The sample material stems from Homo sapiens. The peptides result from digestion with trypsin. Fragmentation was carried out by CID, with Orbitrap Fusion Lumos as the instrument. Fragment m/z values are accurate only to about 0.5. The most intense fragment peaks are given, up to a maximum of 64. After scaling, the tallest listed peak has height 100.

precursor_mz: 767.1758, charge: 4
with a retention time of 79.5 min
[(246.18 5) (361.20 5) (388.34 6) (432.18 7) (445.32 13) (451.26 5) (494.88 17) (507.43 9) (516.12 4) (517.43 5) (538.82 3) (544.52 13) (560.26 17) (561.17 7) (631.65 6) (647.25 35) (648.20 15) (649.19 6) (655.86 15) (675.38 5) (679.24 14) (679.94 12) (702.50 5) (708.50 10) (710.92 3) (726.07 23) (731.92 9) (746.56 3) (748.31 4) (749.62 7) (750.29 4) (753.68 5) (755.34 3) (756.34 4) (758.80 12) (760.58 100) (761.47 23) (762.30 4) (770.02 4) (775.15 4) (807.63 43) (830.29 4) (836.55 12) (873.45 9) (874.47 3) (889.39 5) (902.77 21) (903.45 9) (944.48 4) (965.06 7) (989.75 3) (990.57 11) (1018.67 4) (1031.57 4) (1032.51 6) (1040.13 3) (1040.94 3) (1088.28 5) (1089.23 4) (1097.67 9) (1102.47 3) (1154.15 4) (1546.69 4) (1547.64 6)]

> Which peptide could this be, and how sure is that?
[TMTpro]-SPASIEVVK[TMTpro]PM[Oxidation]EAASAILSQADAR, 99%

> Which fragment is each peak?
246.18 [y2]; 361.20 [y3]; 432.18 [y4]; 445.32 [b6++]; 494.88 [b7++]; 544.52 [b8++]; 560.26 [y5 or b3]; 647.25 [y6]; 648.20 [y6 isotope]; 873.45 [y8]; 874.47 [y8 isotope]; 889.39 [b6]; 944.48 [y9]; 1031.57 [y10]; 1102.47 [y11]; 1546.69 [y15]

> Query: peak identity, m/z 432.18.
m/z 432.18 corresponds to y4, i.e. the last 4 residues (ADAR), charge 1+.

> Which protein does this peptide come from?
Guanine nucleotide-binding protein-like 3 (GNL3, Q9BVP2), residues 324 to 347.